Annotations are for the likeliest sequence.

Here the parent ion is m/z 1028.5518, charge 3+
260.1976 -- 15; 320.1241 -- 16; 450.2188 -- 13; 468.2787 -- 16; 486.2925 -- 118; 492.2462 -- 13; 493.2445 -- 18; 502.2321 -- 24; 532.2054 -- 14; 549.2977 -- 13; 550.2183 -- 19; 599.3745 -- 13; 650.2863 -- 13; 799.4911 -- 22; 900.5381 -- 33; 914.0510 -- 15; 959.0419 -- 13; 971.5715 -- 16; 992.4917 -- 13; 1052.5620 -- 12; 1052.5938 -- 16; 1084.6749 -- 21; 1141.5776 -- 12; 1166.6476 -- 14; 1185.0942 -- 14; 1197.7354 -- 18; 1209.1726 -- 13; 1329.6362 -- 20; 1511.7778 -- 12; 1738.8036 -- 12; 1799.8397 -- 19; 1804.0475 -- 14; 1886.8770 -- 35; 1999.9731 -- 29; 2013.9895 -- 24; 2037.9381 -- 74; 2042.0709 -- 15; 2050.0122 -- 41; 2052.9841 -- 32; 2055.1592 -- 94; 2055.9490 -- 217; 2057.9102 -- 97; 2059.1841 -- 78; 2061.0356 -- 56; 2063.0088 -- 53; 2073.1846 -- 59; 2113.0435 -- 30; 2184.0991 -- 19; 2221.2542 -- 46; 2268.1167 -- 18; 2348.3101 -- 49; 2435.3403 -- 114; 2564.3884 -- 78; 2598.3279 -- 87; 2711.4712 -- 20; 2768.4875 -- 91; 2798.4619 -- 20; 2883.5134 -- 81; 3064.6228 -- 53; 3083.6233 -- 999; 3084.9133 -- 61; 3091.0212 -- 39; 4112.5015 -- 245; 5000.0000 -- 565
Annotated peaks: y2 +LK 260.1976, y4 +PE 486.2925, y19 2059.1841, y22 +TQF 2435.3403, y23 +E 2564.3884, y24 +F 2711.4712, y25 +G 2768.4875, y26 +D 2883.5134, b18 2013.9895, b24 2598.3279, y4-H2O 468.2787, y22-H2O^2 1209.1726, b5-H2O 502.2321, b21-NH3^2 1141.5776, b22-NH3^2 1185.0942, precursor 3083.6233
Proposed peptide: TVDGFETQFGVNHLAHFLLATSLVPELK (prob. 0.90)
Modified residues: none
Elemental formula: C143H219N35O41
Theoretical neutral mass: 3082.6128 Da
Intensity explained: 43%
Cleavages seen: 9 of 27
Measured neutral mass: 3082.634 Da
Order not shown by the fragments: T1-V2, T7-F9, G10-L18, L19-V24, P25-E26, L27-K28

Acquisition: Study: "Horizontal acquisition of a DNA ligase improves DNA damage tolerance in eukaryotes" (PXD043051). Sample organism: Adineta vaga. Recorded for this sample: material: whole animal soluble protein extract. Cleavage enzyme: trypsin. Which instrument? timsTOF Pro.